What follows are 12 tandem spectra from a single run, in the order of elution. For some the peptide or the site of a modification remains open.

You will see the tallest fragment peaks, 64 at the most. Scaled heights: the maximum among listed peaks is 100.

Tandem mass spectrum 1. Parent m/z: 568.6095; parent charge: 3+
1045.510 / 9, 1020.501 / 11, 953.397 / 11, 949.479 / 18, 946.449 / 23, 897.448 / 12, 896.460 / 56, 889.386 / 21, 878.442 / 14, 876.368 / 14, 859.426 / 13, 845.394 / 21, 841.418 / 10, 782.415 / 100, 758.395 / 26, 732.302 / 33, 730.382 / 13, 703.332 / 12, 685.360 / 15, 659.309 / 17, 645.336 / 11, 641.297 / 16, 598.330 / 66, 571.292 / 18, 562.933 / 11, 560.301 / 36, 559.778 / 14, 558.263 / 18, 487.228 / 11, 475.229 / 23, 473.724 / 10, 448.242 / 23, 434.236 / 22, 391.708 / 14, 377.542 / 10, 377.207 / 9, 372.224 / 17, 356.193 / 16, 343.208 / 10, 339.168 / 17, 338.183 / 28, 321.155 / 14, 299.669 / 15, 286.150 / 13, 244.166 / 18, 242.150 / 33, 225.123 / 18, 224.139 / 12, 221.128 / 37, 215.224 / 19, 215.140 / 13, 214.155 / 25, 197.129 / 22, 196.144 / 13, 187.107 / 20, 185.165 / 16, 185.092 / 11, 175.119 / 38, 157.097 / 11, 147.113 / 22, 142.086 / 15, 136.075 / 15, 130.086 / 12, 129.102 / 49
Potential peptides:
1. RSENATVTLC[+58.0055]HTGTR	fairly confident
Observed mass: 1702.807 Da
Peak annotations: 175.119 -> y1; 286.150 -> y5^2; 321.155 -> b6-H2O^2; 434.236 -> y4; 473.724 -> y8^2; 487.228 -> b4; 558.263 -> b5; 562.933 -> p-NH3^3; 571.292 -> y5; 641.297 -> b6-H2O; 659.309 -> b6; 732.302 -> y6; 841.418 -> b8-H2O; 845.394 -> y7; 859.426 -> b8; 946.449 -> y8; 1045.510 -> y9

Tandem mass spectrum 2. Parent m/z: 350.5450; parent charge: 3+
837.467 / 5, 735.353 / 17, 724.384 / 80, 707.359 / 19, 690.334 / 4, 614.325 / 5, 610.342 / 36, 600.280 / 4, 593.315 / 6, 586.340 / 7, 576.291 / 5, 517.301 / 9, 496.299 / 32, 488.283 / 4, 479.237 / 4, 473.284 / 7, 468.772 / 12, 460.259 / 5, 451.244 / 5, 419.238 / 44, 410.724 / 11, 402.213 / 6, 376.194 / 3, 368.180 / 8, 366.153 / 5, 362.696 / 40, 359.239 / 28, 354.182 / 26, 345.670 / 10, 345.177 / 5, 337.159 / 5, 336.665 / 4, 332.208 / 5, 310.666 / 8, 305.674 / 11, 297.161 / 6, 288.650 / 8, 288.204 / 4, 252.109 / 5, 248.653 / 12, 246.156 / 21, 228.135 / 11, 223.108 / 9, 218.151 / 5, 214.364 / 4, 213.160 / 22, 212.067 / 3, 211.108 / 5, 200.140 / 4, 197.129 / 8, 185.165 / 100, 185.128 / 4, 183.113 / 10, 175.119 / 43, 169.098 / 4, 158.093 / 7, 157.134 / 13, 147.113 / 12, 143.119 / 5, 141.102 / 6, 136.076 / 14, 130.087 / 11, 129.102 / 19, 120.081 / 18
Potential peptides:
1. IVINNHLAR	confident
Modified residues: none; Explained intensity: 70%; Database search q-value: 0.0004; Observed mass: 1048.613 Da; Order not shown by the fragments: none
Peak annotations: 157.134 -> internal LA-CO; 158.093 -> y1-NH3; 175.119 -> y1; 185.128 -> internal LA; 185.165 -> a2; 200.140 -> internal IN-CO; 213.160 -> b2; 228.135 -> internal IN; 246.156 -> y2; 248.653 -> y4^2; 252.109 -> internal NH; 297.161 -> y5-NH3^2; 305.674 -> y5^2; 354.182 -> y6-NH3^2; 359.239 -> y3; 362.696 -> y6^2; 366.153 -> internal NNH; 410.724 -> y7-NH3^2; 419.238 -> y7^2; 460.259 -> y8-NH3^2; 468.772 -> y8^2; 479.237 -> internal INNH; 496.299 -> y4; 593.315 -> y5-NH3; 610.342 -> y5; 707.359 -> y6-NH3; 724.384 -> y6; 837.467 -> y7

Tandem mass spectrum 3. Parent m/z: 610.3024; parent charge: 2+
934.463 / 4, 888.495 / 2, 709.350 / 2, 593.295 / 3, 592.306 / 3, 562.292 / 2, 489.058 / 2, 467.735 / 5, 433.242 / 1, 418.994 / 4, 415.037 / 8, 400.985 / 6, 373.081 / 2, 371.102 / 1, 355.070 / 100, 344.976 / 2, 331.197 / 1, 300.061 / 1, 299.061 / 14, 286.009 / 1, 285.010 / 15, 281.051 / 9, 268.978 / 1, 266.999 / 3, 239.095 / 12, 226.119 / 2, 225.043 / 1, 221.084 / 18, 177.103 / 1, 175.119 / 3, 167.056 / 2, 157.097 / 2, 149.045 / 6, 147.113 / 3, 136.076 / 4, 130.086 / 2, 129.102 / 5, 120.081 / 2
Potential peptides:
1. VGEPQFEGQTK	fairly confident
Modified residues: none; Explained intensity: 10%; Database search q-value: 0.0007; Observed mass: 1218.590 Da; Order not shown by the fragments: V1-G2, P4-Q5, F6-E7, G8-T10
Peak annotations: 120.081 -> immonium F; 129.102 -> a2; 130.086 -> y1-NH3; 147.113 -> y1; 157.097 -> b2; 433.242 -> y4; 467.735 -> y8^2; 709.350 -> y6; 934.463 -> y8

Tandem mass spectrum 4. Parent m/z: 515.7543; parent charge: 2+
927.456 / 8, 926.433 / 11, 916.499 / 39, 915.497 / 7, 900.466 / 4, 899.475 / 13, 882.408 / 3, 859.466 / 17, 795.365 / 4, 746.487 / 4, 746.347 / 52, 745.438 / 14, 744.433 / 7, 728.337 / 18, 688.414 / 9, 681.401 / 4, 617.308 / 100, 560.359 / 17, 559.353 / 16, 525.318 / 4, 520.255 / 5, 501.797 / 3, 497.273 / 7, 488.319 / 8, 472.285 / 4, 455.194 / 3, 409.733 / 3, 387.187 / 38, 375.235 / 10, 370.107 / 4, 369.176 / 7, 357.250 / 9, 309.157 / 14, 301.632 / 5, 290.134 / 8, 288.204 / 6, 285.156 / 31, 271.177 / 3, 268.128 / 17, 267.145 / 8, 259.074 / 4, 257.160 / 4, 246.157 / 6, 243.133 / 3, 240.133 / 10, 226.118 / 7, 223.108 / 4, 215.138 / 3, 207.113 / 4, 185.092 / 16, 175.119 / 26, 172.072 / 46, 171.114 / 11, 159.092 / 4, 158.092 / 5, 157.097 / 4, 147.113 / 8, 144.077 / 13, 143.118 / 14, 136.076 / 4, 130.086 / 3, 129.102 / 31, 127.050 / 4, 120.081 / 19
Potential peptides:
1. NGIEPC[+58.0055]IAR	tentative
2. NGLEPC[+58.0055]IAR	doubtful
Mass alone cannot separate the I and L versions.
Observed mass: 1029.494 Da
Peak annotations (best match): 143.118 -> internal GI-CO; 144.077 -> a2; 158.092 -> y1-NH3; 171.114 -> internal GI; 172.072 -> b2; 175.119 -> y1; 215.138 -> internal IE-CO; 243.133 -> internal IE; 246.157 -> y2; 257.160 -> a3; 259.074 -> internal PC[+58.0055]; 267.145 -> b3-H2O; 268.128 -> b3-NH3; 285.156 -> b3; 309.157 -> y5^2; 520.255 -> y4; 617.308 -> y5; 728.337 -> y6-H2O; 746.347 -> y6

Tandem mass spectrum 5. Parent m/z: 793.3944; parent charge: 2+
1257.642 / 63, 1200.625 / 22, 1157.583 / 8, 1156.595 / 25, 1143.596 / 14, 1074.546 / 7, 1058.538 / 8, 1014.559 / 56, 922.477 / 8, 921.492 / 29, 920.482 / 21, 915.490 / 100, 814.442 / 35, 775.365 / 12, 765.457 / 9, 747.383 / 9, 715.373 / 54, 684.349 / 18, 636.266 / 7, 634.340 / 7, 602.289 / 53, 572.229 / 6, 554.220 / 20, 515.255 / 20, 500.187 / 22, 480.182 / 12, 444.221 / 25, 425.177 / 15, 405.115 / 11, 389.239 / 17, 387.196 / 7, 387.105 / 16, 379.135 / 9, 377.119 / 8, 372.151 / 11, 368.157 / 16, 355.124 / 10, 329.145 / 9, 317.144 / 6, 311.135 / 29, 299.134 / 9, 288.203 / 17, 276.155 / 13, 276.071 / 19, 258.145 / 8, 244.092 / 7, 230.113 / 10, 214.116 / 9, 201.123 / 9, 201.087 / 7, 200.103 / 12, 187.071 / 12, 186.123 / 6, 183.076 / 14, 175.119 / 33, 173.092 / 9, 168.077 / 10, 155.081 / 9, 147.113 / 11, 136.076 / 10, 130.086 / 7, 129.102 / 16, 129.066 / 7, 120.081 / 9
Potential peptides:
1. EAQGGEVTVLSAGPDR	confident
Modified residues: none; Explained intensity: 63%; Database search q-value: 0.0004; Observed mass: 1584.774 Da; Order not shown by the fragments: E1-A2, P14-D15
Peak annotations: 129.066 -> internal AG; 155.081 -> internal GP; 173.092 -> a2; 175.119 -> y1; 183.076 -> b2-H2O; 187.071 -> internal GE; 200.103 -> internal AQ; 201.087 -> b2; 201.123 -> internal VT; 244.092 -> internal GGE; 311.135 -> b3-H2O; 329.145 -> b3; 368.157 -> b4-H2O; 372.151 -> internal QGGE; 387.196 -> y3; 425.177 -> b5-H2O; 444.221 -> y4; 515.255 -> y5; 554.220 -> b6-H2O; 572.229 -> b6; 602.289 -> y6; 684.349 -> y14-H2O^2; 715.373 -> y7; 814.442 -> y8; 915.490 -> y9; 1014.559 -> y10; 1143.596 -> y11; 1200.625 -> y12; 1257.642 -> y13

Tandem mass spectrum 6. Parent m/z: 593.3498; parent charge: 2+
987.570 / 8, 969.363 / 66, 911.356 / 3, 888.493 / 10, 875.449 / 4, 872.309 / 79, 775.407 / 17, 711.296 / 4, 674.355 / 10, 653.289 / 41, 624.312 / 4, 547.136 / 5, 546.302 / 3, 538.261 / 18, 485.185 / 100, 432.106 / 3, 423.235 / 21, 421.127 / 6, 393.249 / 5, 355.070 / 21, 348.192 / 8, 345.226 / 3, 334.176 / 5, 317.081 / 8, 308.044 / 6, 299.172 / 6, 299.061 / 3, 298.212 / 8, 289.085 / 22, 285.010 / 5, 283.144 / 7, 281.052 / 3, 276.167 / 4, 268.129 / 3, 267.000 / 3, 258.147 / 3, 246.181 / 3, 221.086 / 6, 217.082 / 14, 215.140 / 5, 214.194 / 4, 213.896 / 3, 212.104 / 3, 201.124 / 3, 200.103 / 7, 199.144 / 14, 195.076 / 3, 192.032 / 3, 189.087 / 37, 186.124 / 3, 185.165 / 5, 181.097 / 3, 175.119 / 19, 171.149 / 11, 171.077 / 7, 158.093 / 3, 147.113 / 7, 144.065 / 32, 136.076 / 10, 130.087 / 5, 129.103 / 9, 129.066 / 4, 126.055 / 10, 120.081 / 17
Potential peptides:
1. VVVITGAGSGIGR	fairly confident
Modified residues: none; Explained intensity: 14%; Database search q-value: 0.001; Observed mass: 1184.685 Da; Order not shown by the fragments: G6-A7, G8-G10, I11-G12
Peak annotations: 158.093 -> y1-NH3; 171.149 -> a2; 175.119 -> y1; 199.144 -> b2; 298.212 -> b3; 345.226 -> y3; 546.302 -> y6; 674.355 -> y8; 775.407 -> y9; 888.493 -> y10; 987.570 -> y11

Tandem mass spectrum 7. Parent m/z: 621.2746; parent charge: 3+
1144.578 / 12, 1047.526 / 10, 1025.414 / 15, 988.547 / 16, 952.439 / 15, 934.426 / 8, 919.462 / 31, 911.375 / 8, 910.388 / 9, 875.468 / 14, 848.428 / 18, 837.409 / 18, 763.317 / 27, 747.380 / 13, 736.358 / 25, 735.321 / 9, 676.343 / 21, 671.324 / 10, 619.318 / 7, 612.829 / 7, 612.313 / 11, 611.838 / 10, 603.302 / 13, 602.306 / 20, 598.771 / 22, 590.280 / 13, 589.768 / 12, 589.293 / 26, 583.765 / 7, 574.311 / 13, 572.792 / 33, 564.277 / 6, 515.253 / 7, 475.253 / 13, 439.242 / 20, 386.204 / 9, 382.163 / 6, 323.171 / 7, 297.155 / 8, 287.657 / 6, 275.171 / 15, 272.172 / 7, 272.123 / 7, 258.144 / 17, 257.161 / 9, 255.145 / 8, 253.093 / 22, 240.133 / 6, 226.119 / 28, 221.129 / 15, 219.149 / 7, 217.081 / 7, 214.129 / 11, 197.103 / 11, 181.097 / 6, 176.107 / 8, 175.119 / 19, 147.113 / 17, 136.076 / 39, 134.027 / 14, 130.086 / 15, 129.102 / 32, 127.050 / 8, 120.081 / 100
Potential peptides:
1. GRPQYC[+58.0055]FDTFNAEQK	fairly confident
Observed mass: 1860.802 Da
Peak annotations: 120.081 -> immonium F; 129.102 -> y1-H2O; 130.086 -> y1-NH3; 136.076 -> immonium Y; 147.113 -> y1; 197.103 -> b2-NH3; 214.129 -> b2; 217.081 -> internal DT; 226.119 -> internal PQ; 257.161 -> y2-H2O; 258.144 -> y2-NH3; 275.171 -> y2; 382.163 -> b6^2; 386.204 -> y3-H2O; 439.242 -> b4; 475.253 -> y4; 574.311 -> a5; 589.293 -> y5; 602.306 -> b5; 735.321 -> a6; 736.358 -> y6; 763.317 -> b6; 837.409 -> y7; 910.388 -> b7; 934.426 -> y8-H2O; 952.439 -> y8; 1025.414 -> b8

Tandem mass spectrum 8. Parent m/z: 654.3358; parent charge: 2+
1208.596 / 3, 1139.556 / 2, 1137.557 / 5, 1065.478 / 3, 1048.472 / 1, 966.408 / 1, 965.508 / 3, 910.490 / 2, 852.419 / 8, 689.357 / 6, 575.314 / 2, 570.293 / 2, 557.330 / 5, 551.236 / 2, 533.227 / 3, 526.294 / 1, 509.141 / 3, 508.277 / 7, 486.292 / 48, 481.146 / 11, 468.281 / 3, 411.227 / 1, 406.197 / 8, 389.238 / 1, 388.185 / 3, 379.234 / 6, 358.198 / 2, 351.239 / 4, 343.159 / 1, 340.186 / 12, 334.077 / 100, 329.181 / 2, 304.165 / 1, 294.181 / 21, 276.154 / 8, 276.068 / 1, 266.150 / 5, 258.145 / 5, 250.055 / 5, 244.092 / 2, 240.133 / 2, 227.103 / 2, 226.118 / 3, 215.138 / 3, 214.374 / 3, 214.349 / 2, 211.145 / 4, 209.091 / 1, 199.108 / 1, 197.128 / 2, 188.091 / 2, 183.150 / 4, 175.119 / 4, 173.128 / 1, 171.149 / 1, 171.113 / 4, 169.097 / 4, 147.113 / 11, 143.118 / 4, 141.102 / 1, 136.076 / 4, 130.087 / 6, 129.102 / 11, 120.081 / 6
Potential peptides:
1. VAGDLYNSLAER	fairly confident
Modified residues: none; Explained intensity: 12%; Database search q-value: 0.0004; Observed mass: 1306.657 Da; Order not shown by the fragments: G3-D4, S8-A10
Peak annotations: 136.076 -> immonium Y; 143.118 -> a2; 171.113 -> b2; 175.119 -> y1; 304.165 -> y2; 343.159 -> b4; 575.314 -> y5; 689.357 -> y6; 852.419 -> y7; 965.508 -> y8; 1137.557 -> y10; 1208.596 -> y11

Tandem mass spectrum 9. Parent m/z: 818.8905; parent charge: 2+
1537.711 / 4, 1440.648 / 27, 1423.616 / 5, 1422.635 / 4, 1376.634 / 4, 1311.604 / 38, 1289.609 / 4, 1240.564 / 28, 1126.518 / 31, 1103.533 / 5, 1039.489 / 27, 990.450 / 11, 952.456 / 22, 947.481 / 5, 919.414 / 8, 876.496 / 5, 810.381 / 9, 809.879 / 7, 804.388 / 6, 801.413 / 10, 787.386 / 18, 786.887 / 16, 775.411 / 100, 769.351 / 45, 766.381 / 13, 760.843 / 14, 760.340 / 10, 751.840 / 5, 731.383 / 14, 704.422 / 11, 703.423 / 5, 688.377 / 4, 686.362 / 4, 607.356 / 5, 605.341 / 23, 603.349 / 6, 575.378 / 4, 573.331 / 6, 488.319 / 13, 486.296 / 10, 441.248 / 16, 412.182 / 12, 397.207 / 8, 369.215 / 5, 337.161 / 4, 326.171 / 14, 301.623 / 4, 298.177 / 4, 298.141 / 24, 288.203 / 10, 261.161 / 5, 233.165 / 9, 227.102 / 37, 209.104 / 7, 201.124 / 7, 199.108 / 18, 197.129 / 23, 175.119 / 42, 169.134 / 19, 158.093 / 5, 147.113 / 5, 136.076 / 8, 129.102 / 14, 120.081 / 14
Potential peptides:
1. FLSADLADASEVNER	fairly confident
Modified residues: none; Explained intensity: 14%; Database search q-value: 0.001; Observed mass: 1635.766 Da; Order not shown by the fragments: F1-L2, A4-D5, A9-E14
Peak annotations: 120.081 -> immonium F; 158.093 -> y1-NH3; 175.119 -> y1; 233.165 -> a2; 261.161 -> b2; 804.388 -> y7; 810.381 -> p-NH3^2; 919.414 -> y8; 990.450 -> y9; 1103.533 -> y10; 1289.609 -> y12; 1376.634 -> y13

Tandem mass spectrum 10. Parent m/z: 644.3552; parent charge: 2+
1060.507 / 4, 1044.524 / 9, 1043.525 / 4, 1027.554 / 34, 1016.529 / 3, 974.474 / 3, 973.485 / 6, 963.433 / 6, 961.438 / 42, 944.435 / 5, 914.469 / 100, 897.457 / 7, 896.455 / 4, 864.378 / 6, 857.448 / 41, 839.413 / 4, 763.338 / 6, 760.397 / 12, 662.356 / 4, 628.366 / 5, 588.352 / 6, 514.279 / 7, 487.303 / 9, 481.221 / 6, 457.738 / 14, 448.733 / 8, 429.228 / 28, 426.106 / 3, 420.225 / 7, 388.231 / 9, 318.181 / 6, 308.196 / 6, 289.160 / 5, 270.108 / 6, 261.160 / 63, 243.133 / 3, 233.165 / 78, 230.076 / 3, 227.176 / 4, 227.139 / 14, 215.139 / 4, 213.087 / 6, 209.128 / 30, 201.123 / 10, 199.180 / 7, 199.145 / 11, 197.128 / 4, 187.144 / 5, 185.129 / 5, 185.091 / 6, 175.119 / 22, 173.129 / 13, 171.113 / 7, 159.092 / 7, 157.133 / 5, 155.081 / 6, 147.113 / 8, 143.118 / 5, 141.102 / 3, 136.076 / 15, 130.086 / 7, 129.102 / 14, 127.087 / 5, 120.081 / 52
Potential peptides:
1. FLIGPDGTVVNR	confident
Modified residues: none; Explained intensity: 69%; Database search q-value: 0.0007; Observed mass: 1286.696 Da; Order not shown by the fragments: F1-L2, D6-G7
Peak annotations: 120.081 -> immonium F; 127.087 -> internal GP-CO; 143.118 -> internal IG-CO; 155.081 -> internal GP; 171.113 -> internal IG; 173.129 -> internal TV-CO; 175.119 -> y1; 185.091 -> internal PD-CO; 199.145 -> internal VV; 199.180 -> internal LI-CO; 201.123 -> internal TV; 213.087 -> internal PD; 227.176 -> internal LI; 233.165 -> a2; 261.160 -> b2; 270.108 -> internal GPD; 289.160 -> y2; 388.231 -> y3; 420.225 -> y8-H2O^2; 429.228 -> y8^2; 448.733 -> y9-H2O^2; 457.738 -> y9^2; 487.303 -> y4; 514.279 -> y10^2; 588.352 -> y5; 760.397 -> y7; 857.448 -> y8; 896.455 -> y9-H2O; 914.469 -> y9; 1027.554 -> y10

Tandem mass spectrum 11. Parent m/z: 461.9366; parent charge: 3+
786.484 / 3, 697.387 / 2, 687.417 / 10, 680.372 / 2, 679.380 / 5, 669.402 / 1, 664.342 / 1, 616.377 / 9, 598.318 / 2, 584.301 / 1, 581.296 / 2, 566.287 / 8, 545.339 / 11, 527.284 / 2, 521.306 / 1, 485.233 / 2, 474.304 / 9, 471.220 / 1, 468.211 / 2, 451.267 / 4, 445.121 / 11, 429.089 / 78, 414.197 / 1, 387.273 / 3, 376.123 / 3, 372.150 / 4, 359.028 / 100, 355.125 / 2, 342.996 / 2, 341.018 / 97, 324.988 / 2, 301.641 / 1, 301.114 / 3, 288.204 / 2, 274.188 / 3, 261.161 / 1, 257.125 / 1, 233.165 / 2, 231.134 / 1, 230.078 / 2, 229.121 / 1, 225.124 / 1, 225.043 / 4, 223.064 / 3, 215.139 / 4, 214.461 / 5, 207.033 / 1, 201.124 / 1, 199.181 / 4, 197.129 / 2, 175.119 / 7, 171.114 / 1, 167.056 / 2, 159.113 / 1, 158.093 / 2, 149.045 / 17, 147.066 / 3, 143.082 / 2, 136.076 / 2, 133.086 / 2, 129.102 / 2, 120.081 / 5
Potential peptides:
1. IIDNAAVAAASLVR	confident
Modified residues: none; Explained intensity: 16%; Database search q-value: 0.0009; Observed mass: 1382.788 Da; Order not shown by the fragments: I1-A5
Peak annotations: 158.093 -> y1-NH3; 175.119 -> y1; 199.181 -> a2; 274.188 -> y2; 387.273 -> y3; 474.304 -> y4; 527.284 -> b5; 545.339 -> y5; 581.296 -> b6-NH3; 598.318 -> b6; 616.377 -> y6; 669.402 -> y7-H2O; 679.380 -> b7-H2O; 687.417 -> y7; 697.387 -> b7; 786.484 -> y8

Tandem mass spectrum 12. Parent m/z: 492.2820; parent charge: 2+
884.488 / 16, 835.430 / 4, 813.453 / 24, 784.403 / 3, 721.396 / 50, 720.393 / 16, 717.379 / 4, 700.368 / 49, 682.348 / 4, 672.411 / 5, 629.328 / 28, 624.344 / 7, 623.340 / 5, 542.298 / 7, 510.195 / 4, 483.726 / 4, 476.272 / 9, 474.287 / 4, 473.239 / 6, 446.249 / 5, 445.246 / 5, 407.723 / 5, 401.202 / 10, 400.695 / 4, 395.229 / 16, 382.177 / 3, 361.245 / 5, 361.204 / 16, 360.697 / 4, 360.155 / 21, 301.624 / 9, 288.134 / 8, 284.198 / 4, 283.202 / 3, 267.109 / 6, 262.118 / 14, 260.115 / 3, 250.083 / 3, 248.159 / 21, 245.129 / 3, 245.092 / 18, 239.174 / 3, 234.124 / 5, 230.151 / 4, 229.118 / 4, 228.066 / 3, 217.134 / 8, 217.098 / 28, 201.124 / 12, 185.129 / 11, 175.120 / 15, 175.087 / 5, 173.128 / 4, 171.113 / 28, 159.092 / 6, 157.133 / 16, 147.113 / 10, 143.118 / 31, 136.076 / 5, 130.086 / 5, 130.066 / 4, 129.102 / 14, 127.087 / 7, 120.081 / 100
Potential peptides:
1. VAIASFFTK	confident
Modified residues: none; Explained intensity: 51%; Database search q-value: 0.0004; Observed mass: 982.549 Da; Order not shown by the fragments: none
Peak annotations: 120.081 -> immonium F; 129.102 -> y1-H2O; 130.086 -> y1-NH3; 143.118 -> a2; 147.113 -> y1; 157.133 -> internal AI-CO; 171.113 -> b2; 185.129 -> internal AI; 230.151 -> y2-H2O; 248.159 -> y2; 284.198 -> b3; 382.177 -> internal SFF; 395.229 -> y3; 542.298 -> y4; 629.328 -> y5; 700.368 -> y6; 813.453 -> y7; 884.488 -> y8
Likely co-fragmented peptide: FNPFDLTK, charge 2, m/z 491.26; its peaks: 262.118 -> b2; 361.245 -> y3; 476.272 -> y4; 623.340 -> y5; 720.393 -> y6

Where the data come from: Cleavage enzyme: trypsin. Instrument: Q Exactive HF (fragmentation by HCD).